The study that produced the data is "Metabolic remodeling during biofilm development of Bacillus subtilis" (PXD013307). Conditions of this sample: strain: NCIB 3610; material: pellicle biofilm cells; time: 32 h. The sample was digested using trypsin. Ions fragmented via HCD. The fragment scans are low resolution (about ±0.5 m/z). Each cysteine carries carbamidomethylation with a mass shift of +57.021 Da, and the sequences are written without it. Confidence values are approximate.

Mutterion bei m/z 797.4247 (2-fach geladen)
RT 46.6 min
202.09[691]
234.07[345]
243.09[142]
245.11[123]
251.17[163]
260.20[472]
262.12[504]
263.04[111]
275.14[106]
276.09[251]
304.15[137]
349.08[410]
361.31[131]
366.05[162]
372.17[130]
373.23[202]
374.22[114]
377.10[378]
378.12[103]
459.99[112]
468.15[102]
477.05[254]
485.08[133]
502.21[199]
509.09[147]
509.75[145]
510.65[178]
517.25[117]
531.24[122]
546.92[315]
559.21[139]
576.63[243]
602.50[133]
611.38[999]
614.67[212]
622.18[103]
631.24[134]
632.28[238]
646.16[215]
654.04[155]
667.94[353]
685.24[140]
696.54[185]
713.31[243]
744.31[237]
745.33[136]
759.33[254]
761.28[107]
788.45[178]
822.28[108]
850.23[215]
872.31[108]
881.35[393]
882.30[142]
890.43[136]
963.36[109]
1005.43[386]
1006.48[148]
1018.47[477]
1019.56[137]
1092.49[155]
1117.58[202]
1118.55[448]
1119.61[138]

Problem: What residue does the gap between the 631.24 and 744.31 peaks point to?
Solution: Observed difference: 113.07. Matching residue: leucine or isoleucine (L/I). Residue mass: 113.08.

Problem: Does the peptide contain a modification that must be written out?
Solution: No reportable modification.

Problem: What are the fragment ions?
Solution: 260.20 y2 +LK | 373.23 y3 +L | 502.21 y4 +E | 631.24 y5 +E | 744.31 y6 +L | 881.35 y7 +H | 1018.47 y8 +H | 509.75 y8^2+ | 1117.58 y9 +V | 202.09 b2 +SN | 349.08 b3 +F | 477.05 b4 +Q | 713.31 b6 +VH | 850.23 b7 +H | 963.36 b8 +L | 1092.49 b9 +E | 546.92 b9^2+ | 611.38 b10^2+ +E | 667.94 b11^2+ +L | 243.09 y2-NH3 | 459.99 b4-NH3 | 559.21 b5-NH3 | 788.45 prec-H2O^2+ | 745.33 y6 13C | 882.30 y7 13C | 1019.56 y8 13C

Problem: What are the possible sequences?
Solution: SNFQVHHLEELLK (0.99)

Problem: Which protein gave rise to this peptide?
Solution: Glyoxal reductase (yvgN, O32210), residues 141 to 153.

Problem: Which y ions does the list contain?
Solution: y2, y3, y4, y5, y6, y7, y8 and y9.

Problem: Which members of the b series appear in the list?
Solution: b2, b3, b4, b6, b7, b8, b9, b10 and b11.